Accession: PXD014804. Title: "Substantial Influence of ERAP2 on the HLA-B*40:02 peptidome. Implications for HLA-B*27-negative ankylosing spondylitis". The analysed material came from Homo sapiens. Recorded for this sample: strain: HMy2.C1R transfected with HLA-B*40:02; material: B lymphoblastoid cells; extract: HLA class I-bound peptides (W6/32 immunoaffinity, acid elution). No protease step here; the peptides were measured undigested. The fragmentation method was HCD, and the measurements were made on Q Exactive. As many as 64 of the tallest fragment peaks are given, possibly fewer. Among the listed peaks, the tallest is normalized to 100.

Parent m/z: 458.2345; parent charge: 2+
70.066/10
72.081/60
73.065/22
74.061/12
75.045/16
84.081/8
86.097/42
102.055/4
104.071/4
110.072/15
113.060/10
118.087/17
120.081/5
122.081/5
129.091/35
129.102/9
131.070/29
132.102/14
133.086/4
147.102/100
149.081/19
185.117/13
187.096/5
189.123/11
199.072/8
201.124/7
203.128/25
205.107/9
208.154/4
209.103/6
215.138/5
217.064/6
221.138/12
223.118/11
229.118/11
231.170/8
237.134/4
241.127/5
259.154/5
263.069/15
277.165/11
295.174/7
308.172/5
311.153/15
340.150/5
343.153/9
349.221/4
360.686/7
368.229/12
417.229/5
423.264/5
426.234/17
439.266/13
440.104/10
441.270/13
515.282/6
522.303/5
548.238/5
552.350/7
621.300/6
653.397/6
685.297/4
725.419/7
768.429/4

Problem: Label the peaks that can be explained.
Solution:
- immonium V, 72.081
- immonium T, 74.061
- immonium L/I, 86.097
- immonium H, 110.072
- y1, 132.102
- b2-CH4SO, 199.072
- y2, 231.170
- b2, 263.069
- internal-AHV, 308.172
- b6(2+), 343.153
- y3, 368.229
- precursor-CH4SO(2+), 426.234
- y4, 439.266
- b5, 548.238
- y5, 552.350
- b6-CH4SO, 621.300
- y6, 653.397
- b6, 685.297
- y7, 768.429

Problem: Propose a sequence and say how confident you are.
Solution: M[Oxidation]DTLAHVL
Probability correct: 0.99

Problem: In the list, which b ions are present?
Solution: b2, b5 and b6.

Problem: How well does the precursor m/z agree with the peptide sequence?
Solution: Using the theoretical m/z of 458.2339, one obtains an error of +1.4 ppm.

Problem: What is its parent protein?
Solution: DNA-directed RNA polymerase II subunit RPB2 (POLR2B, P30876), residues 744 to 751.